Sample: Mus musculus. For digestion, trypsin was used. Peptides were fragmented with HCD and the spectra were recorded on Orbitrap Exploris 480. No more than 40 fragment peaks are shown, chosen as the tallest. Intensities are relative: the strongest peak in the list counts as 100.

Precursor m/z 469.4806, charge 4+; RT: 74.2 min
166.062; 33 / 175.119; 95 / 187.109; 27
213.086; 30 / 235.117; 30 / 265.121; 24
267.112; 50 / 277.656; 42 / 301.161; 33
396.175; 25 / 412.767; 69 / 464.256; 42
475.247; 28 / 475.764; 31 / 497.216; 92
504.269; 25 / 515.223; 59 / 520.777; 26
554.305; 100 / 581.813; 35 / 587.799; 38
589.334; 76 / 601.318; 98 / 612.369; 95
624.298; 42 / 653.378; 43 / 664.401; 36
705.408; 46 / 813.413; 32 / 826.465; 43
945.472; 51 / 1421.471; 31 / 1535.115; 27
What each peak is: 175.119 (y1); 554.305 (y4); 277.656 (y4++); 653.378 (y5); 945.472 (y7); 624.298 (y10++); 267.112 (b2); 515.223 (b4); 497.216 (b4-H2O)
Shortlist:
#1 HEFTLSSQEYVHELR [0.99]
PTMs: none; Chemical formula: C83H123N23O27; Monoisotopic mass: 1873.8959 Da; Precursor error: -1.4 ppm; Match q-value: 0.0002; Source protein: Protein diaphanous homolog 2 (Diaph2, O70566); Position in protein: 156-170; Species: Mus musculus; Measured neutral mass: 1873.893 Da; Residues the ladder does not order: H1-E2, F3-T4, S6-Q8, E9-Y10, H12-L14